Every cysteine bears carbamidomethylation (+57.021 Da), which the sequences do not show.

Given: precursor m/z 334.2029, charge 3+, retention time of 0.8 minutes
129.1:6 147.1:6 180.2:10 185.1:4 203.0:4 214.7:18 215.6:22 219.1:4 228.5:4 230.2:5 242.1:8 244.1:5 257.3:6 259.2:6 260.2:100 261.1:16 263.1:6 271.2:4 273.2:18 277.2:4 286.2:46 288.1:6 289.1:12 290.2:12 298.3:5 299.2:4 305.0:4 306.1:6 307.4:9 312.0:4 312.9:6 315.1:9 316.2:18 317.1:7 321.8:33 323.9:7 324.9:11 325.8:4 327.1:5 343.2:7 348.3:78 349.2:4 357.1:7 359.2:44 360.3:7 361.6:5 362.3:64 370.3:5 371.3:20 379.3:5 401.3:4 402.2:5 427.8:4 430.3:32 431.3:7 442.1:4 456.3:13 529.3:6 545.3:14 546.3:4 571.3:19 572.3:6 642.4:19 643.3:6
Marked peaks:
129.1 → y1-H2O
147.1 → y1
180.2 → y3 2+
215.6 → y4 2+
242.1 → y2-H2O
244.1 → b2
260.2 → y2
273.2 → y5 2+
286.2 → b5 2+
315.1 → a3
321.8 → b6 2+
343.2 → b3
359.2 → y3
360.3 → y3 isotope
362.3 → b7-H2O 2+
371.3 → b7 2+
379.3 → y7 2+
430.3 → y4
431.3 → y4 isotope
456.3 → b4
545.3 → y5
546.3 → y5 isotope
571.3 → b5
572.3 → b5 isotope
642.4 → b6
643.3 → b6 isotope
Match: DKVLDAVLK, 99%
Elemental formula: C45H81N11O14
Monoisotopic mass: 999.5964 Da
Precursor mass error: -9.6 ppm
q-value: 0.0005
Precursor neutral mass: 999.587 Da

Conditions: Digest: trypsin. Run on LTQ Orbitrap Velos. Fragment masses are of low resolution, good to about 0.5 m/z.